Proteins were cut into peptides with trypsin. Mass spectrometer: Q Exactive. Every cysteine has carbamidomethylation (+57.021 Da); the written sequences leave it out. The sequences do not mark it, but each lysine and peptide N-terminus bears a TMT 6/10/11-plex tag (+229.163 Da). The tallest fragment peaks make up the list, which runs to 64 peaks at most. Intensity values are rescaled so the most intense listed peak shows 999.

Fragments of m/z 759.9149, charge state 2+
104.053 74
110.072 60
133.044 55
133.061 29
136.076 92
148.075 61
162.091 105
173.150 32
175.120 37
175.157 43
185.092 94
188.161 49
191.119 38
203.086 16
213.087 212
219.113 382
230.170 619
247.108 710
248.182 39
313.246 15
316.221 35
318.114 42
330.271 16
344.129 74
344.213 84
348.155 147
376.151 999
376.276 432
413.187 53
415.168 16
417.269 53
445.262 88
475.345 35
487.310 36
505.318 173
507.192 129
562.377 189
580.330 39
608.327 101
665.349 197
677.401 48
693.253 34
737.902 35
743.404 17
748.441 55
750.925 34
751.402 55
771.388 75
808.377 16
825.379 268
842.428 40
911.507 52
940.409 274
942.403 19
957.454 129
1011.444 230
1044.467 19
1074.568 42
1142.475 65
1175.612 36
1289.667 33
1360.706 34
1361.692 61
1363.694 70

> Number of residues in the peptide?
Its length is 9 residues.

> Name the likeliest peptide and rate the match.
1. NTYYADSVK	near certain

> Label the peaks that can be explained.
y1 (376.276); y2 (475.345); y3 (562.377); y4 (677.401); y5 (748.441); y6 (911.507); y7 (1074.568); y8 (1175.612); b1 (344.213); b2 (445.262); b3 (608.327); b4 (771.388); b5 (842.428); b6 (957.454); a1 (316.221); a2 (417.269); a3 (580.330); prec-NH3^2 (751.402); imm Y (136.076); tag ion (230.170)

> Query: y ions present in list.
y1, y2, y3, y4, y5, y6, y7 and y8.

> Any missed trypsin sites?
No missed cleavages.

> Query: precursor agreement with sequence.
Since the calculated m/z is 759.9139, the error works out to +1.4 ppm.

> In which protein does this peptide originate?
IgH variable region (A0A291NGW7), residues 76 to 84; number of other genes with the same peptide: 1.